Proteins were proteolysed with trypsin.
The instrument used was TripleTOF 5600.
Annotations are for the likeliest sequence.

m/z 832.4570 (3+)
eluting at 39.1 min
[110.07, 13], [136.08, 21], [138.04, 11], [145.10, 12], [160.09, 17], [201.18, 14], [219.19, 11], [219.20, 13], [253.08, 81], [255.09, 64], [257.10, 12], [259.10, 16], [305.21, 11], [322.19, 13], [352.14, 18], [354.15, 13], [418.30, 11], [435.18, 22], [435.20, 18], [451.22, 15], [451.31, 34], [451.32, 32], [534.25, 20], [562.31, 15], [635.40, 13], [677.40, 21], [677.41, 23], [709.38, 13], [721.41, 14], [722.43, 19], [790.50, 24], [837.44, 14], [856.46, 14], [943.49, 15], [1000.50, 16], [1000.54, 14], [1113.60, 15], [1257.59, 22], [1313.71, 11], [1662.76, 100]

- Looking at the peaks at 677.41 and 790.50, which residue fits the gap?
  Here the gap is 113.09, a match for leucine or isoleucine (L/I) with its residue mass of 113.08.

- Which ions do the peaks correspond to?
  - 451.32: y1 +K[iTRAQ8plex]
- 677.41: y3 +PE
- 790.50: y4 +L
- 562.31: b3 +[iTRAQ8plex]-AGE
- 709.38: b4 +F
- 856.46: b5 +F
- 943.49: b6 +S
- 1257.59: b9 +EQG
- 136.08: imm Y

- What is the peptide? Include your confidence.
  [iTRAQ8plex]-AGEFFSEQGYSVVLPEK[iTRAQ8plex] (confident)

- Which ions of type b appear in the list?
  b3, b4, b5, b6 and b9.

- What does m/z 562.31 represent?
  The ion b3 accounts for m/z 562.31: the first 3 residues (AGE), charge 1+.

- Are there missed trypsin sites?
  The peptide contains none.